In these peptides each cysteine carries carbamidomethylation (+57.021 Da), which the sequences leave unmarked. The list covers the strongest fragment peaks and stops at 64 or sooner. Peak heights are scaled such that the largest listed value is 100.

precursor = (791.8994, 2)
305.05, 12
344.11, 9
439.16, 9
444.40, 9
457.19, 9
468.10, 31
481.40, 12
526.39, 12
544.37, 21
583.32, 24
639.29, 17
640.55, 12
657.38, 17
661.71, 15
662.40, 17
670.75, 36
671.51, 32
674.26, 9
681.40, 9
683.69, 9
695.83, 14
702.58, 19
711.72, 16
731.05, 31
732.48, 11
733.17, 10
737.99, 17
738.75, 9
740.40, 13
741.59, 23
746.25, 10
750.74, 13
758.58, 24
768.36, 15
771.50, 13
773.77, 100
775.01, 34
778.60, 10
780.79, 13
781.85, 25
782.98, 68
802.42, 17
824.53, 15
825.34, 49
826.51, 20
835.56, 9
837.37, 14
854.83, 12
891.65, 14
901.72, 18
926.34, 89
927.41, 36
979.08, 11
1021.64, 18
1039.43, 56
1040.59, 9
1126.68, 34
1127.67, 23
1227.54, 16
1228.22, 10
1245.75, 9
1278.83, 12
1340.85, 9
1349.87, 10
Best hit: LEITSLTNQDYASK
How sure: 99%
Formula: C68H111N17O26; Error: -2.8 ppm; Share of listed intensity explained: 48%; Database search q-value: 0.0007; Observed mass: 1581.784 Da; Stretches of unproven order: L1-E2, N8-Q9, A12-K14
Assigned peaks: 305.05 is y3; 439.16 is b4-H2O; 457.19 is b4; 468.10 is y4; 526.39 is b5-H2O; 544.37 is b5; 583.32 is y5; 639.29 is b6-H2O; 657.38 is b6; 670.75 is y12++; 740.40 is b7-H2O; 758.58 is b7; 782.98 is precursor-H2O++; 825.34 is y7; 826.51 is y7 isotope; 926.34 is y8; 927.41 is y8 isotope; 1039.43 is y9; 1040.59 is y9 isotope; 1126.68 is y10; 1127.67 is y10 isotope; 1227.54 is y11; 1340.85 is y12

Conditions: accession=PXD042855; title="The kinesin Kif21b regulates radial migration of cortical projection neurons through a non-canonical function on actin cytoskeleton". This sample is of Mus musculus origin. Recorded for this sample: material: brain cortex; time: embryonic day 18. The protein sample was treated with trypsin for digestion. The instrument was Orbitrap Exploris 480, and the fragmentation method was CID. The fragment scans are low resolution (about ±0.5 m/z).